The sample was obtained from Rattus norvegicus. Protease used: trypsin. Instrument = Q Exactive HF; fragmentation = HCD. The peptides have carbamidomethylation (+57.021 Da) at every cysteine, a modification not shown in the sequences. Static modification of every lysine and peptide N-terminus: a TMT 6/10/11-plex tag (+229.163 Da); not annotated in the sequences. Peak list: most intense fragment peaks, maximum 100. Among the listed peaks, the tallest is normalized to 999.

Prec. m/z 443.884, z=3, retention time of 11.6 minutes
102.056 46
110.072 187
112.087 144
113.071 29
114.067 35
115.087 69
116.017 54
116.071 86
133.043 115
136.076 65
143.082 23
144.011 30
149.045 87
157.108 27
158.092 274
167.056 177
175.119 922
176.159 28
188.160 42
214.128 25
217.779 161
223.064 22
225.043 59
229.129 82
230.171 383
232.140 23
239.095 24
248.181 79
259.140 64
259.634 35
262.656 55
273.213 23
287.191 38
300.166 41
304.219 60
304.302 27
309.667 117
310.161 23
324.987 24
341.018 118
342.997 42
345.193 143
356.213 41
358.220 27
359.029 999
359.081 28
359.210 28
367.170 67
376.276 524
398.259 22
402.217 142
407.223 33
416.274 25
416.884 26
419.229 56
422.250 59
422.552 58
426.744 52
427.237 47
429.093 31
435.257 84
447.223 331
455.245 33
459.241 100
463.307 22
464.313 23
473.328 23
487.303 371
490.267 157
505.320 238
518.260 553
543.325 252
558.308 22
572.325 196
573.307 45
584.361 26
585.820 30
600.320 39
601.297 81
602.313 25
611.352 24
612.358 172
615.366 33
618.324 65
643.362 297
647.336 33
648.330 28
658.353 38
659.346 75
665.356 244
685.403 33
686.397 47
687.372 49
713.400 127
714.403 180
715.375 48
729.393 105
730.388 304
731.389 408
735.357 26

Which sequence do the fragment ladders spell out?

Neutral mass 1328.630 Da (precursor m/z 443.884, 3+).

y ladder, read from the C-terminal end, beginning with water plus a proton (19.018):
y1 376.276: +357.258 = K(+229.16)
y2 505.320: +129.044 = E
y3 665.356: +160.036 = C(+57.02)
The last y ion falls 664.28 short of MH+, which corresponds to a gap, left open

Reading from the N-terminal end, the b series starts at a proton (1.007):
b1 287.191: +286.184 = G with the terminal +229.16
b2 447.223: +160.032 = C(+57.02)
b3 518.260: +71.037 = A

b 518.260 plus y 665.356 differs from the neutral mass plus two protons by 147.03 = M(+15.99)

The matched peptide reads GCAM[+15.9949]CEK and has a calculated mass of 1328.629 Da.

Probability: 99%
Explained peaks: 102.06 is E immonium | 133.04 is C(cam) immonium | 230.17 is tag ion | 287.19 is b(1) | 376.28 is y(1) | 419.23 is a(2) | 422.55 is prec-CH4SO 3+ | 447.22 is b(2) | 487.30 is y(2)-H2O | 490.27 is a(3) | 505.32 is y(2) | 518.26 is b(3) | 601.30 is b(4)-CH4SO | 647.34 is y(3)-H2O | 648.33 is y(3)-NH3 | 665.36 is y(3)